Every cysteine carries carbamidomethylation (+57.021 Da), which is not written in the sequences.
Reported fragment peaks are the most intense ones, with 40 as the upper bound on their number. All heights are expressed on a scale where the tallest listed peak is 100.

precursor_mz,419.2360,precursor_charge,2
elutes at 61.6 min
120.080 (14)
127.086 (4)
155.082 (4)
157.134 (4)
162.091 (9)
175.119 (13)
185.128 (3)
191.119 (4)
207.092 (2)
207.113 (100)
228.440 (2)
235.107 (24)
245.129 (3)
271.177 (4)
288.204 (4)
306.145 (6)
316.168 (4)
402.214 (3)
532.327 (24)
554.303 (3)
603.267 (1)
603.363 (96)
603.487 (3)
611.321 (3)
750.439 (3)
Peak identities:
175.119: y1
288.204: y2
532.327: y4
603.363: y5
750.439: y6
235.107: b2
306.145: b3
271.177: y2-17
402.214: y3-17
207.113: a2
157.134: AL-28 internal
185.128: AL internal
245.129: LM internal
316.168: ALM internal
120.080: Imm-F
Suggested sequence: SFALMLR (98%)
Modifications: none
Calculated monoisotopic mass: 836.4578 Da
Precursor error: -0.5 ppm
Explained intensity: 90%
Cleavages seen: 5 of 6
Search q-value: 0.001
Protein match: Spectrin repeat containing, nuclear envelope family member 3 (Syne3, A0ABK0KWW8)
Species: Rattus norvegicus

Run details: Taxon: Rattus norvegicus. Experimental condition: material: decellularized polycaprolactone fiber reinforced biotube. Enzymatic digestion was performed using trypsin. How were the spectra acquired? On Orbitrap Fusion, using HCD.